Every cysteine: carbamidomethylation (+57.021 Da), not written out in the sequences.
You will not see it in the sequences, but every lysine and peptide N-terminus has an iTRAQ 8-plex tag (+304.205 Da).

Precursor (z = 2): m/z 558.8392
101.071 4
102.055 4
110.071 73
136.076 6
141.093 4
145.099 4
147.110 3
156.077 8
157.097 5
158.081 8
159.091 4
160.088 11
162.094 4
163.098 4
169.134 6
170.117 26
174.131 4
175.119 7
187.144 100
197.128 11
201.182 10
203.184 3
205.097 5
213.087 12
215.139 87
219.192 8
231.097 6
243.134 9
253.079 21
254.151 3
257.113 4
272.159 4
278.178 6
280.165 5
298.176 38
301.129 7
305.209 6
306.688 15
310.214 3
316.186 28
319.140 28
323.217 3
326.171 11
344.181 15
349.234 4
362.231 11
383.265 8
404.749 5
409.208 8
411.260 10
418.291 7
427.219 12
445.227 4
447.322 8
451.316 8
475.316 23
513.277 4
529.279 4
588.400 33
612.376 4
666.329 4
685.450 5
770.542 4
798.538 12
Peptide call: GIIPIHY
Match probability: 0.90
Modified residues: only the fixed ones | Calculated monoisotopic mass: 1115.6646 Da | Explained intensity: 27% | Bonds covered: 5 of 6 | Measured neutral mass: 1115.664 Da | Stretches of unproven order: H6-Y7
Annotated peaks: 319.14 y2, 529.28 y4, 362.23 b1, 475.32 b2, 588.40 b3, 685.45 b4, 798.54 b5, 301.13 y2-H2O, 447.32 a2, 770.54 a5, 110.07 imm(H), 136.08 imm(Y), 305.21 intact tag

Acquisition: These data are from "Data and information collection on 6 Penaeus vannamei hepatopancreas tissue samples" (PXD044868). The sample was sourced from Penaeus vannamei. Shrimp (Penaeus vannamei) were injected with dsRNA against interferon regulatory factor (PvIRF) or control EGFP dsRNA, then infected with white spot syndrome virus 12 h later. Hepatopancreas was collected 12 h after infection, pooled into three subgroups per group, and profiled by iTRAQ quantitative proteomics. Enzymatic digestion was performed using trypsin. Instrument used: Q Exactive HF.